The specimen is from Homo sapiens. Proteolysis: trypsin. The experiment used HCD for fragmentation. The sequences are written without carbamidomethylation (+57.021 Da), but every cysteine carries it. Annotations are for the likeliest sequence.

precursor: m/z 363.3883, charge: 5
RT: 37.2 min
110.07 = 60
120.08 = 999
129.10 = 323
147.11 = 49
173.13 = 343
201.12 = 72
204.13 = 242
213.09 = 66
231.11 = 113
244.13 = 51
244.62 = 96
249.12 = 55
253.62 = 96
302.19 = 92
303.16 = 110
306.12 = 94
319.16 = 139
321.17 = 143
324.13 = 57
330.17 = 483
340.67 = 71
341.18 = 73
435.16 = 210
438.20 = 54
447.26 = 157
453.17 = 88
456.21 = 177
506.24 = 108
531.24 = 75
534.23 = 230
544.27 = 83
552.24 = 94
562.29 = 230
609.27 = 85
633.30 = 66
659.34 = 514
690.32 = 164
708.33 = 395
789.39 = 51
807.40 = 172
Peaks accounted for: imm(F) (120.08); y6 (659.34); y6^2+ (330.17); b7 (708.33); internal-TV-28 (173.13); y1-18 (129.10); y2 (204.13); b5-18 (534.23); y5 (562.29); b4-18 (435.16); internal-PDKD (456.21); b8 (807.40); b7-18 (690.32); y4 (447.26); y6-18^2+ (321.17); y3 (319.16); internal-FT-18 (231.11); b5 (552.24); b3-18 (306.12); b4 (453.17); y5-18 (544.27); internal-PDK (341.18); internal-TV (201.12); b6-18 (633.30); internal-PD (213.09); imm(H) (110.07); b3 (324.13); internal-FT (249.12); b8-18 (789.39); internal-DK (244.13); y1 (147.11)
Peptide: EGHEVVGVFTVPDKDGK
Estimated confidence: 99%
Modifications: none | Monoisotopic mass: 1811.9054 Da